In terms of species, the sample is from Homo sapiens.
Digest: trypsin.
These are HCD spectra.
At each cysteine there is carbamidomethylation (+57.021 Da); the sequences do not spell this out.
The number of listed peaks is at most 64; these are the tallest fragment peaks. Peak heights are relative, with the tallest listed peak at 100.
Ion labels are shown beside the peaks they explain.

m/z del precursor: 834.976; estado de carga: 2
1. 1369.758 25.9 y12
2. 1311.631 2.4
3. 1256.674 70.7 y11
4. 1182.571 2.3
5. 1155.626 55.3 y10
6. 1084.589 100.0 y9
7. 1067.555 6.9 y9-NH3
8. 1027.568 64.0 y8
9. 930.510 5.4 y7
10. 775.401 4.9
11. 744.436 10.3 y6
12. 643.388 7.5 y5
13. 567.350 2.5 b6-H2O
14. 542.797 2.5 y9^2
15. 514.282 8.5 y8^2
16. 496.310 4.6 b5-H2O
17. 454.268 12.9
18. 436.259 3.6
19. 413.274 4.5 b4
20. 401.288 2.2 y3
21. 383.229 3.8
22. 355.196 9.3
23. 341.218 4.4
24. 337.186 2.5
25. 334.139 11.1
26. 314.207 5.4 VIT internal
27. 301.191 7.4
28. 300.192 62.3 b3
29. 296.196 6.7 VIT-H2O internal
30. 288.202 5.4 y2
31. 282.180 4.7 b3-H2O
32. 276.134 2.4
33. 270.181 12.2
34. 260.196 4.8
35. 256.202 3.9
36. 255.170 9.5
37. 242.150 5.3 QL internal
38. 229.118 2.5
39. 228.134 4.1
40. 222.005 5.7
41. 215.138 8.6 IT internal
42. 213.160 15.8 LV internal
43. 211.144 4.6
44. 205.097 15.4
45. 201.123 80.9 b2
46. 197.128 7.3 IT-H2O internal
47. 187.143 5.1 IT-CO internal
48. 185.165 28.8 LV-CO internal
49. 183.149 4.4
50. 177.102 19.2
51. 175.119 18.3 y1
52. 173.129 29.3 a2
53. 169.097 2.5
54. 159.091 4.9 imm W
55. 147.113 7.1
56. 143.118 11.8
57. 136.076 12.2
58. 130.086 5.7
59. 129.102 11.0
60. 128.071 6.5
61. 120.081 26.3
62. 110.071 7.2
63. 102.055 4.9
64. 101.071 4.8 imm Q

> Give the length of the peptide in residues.
Number of residues: 15.

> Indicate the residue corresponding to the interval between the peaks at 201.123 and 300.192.
The gap amounts to 99.069; the matching residue is valine (V) at residue mass 99.068.

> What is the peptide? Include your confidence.
#1 SLVITAGPWTNQLLR | confident, 99%

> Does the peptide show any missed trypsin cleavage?
None were missed.

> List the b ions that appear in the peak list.
b2, b3 and b4.

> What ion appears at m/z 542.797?
The peak at m/z 542.797 is the ion y9^2, which here means the last 9 residues (GPWTNQLLR), charge 2+.